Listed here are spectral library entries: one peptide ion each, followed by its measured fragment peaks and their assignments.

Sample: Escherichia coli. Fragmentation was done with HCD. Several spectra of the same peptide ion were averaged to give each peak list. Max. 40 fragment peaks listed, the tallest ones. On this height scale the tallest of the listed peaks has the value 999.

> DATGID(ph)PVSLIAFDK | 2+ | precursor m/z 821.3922
(120.082, 129) <imm F>
(125.804, 138)
(129.103, 89) <y1-H2O>
(143.119, 105)
(147.113, 149) <y1>
(157.134, 152)
(159.077, 386) <a2>
(187.072, 288) <b2>
(201.124, 120) <int(SL)>
(240.097, 111)
(242.114, 89)
(255.133, 87)
(258.109, 85)
(262.141, 153) <y2>
(270.108, 96) <b3-H2O>
(288.121, 148) <b3>
(309.121, 94)
(327.131, 683) <b4-H2O>
(344.344, 117)
(345.141, 428) <b4>
(387.188, 293)
(409.211, 115) <y3>
(412.216, 111)
(430.228, 99)
(440.215, 104) <b5-H2O>
(453.552, 84)
(457.204, 83)
(480.248, 313) <y4>
(494.273, 100)
(503.219, 285)
(593.330, 290) <y5>
(625.356, 110)
(793.442, 297) <y7>
(794.455, 120) <y7 13C>
(905.399, 99)
(956.504, 138)
(989.561, 999) <y9>
(1104.591, 880)
(1274.677, 117)
(1302.599, 101)
Reliability: near certain

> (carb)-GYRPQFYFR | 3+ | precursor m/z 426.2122
(101.036, 189) <b1>
(110.072, 147)
(112.088, 93) <imm R-NH3>
(115.088, 133)
(116.072, 103)
(120.082, 756) <imm F>
(129.103, 117)
(136.077, 999) <imm Y>
(155.083, 108)
(158.094, 72) <y1-NH3>
(169.135, 83)
(170.061, 124)
(175.120, 335) <y1>
(193.098, 328)
(226.120, 145) <int(PQ)>
(244.131, 128)
(246.141, 67)
(249.162, 89)
(254.163, 142) <int(RP)>
(283.146, 92)
(303.147, 116)
(305.163, 113) <y2-NH3>
(322.189, 350) <y2>
(352.681, 115)
(354.227, 73)
(377.195, 138)
(385.259, 102)
(420.202, 78) <b3>
(456.295, 86)
(485.254, 480) <y3>
(491.276, 92)
(498.759, 82) <y7-NH3++>
(507.273, 302) <y7++>
(588.805, 286) <y8++>
(602.308, 122)
(619.360, 76)
(632.322, 282) <y4>
(645.314, 130) <b5>
(743.355, 165) <y5-NH3>
(857.435, 136) <y6>
Reliability: near certain

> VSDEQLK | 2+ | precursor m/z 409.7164
(69.181, 14)
(69.185, 26)
(70.066, 26)
(72.078, 13)
(72.081, 999) <imm V>
(84.081, 72) <imm K-NH3>
(86.097, 67) <imm L/I>
(97.468, 19)
(101.071, 30) <imm Q>
(129.102, 87) <y1-H2O>
(130.087, 46) <y1-NH3>
(136.076, 61)
(143.118, 147)
(147.113, 75) <y1>
(159.113, 104) <a2>
(171.113, 28)
(175.119, 75)
(187.108, 70) <b2>
(201.123, 52)
(218.150, 64)
(260.197, 34) <y2>
(295.145, 14)
(349.133, 11)
(373.136, 23) <int(DEQ)>
(392.192, 13)
(460.170, 13) <int(SDEQ)>
(495.756, 34)
(517.297, 37) <y4>
(589.283, 28)
(632.326, 83) <y5>
(719.357, 219) <y6>
(773.360, 14)
Reliability: near certain